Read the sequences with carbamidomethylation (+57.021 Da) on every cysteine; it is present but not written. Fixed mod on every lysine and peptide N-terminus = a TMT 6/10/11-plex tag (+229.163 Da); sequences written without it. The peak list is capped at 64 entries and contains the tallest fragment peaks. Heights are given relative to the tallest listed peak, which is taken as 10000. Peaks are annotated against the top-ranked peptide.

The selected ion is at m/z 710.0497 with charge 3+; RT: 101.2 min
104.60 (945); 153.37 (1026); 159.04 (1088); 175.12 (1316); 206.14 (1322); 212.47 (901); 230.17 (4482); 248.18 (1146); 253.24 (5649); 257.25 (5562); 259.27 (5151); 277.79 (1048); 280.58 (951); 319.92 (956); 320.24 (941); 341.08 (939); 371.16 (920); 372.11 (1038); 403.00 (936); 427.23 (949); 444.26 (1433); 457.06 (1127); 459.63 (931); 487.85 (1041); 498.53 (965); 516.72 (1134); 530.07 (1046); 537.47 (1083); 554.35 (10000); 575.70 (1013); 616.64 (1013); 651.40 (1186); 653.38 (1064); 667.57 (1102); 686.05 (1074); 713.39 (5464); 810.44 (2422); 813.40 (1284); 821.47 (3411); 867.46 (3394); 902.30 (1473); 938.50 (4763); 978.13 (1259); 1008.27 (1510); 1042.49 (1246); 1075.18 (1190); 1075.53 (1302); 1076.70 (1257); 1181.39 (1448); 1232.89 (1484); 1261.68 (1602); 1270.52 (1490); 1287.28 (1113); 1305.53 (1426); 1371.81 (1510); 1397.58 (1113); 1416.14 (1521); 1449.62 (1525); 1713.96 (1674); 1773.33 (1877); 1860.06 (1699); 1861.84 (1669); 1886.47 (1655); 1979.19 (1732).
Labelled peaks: 554.35 b4; 713.39 y7; 938.50 y10; 230.17 tag ion; 821.47 b7; 867.46 y9; 810.44 y8; 1261.68 b12; 444.26 y4; 175.12 y1; 651.40 b5; 427.23 y4-NH3
Peptide: GPLGPP[+15.9949]GPSGQAGPP[+15.9949]GVP[+15.9949]GVR (low)
Measured neutral mass: 2127.127 Da

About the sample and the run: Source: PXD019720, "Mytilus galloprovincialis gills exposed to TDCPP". The sample was sourced from Mytilus galloprovincialis. The sample: run type: fraction series; material: gills; mixed conditions: control, solvent control (acetone) and TDCPP 10 µg/L at 7 and 28 days; extract: high pH reversed-phase peptide fraction; fraction: fraction 6. The enzyme used for digestion was trypsin. What were the spectra measured on? LTQ Orbitrap Elite.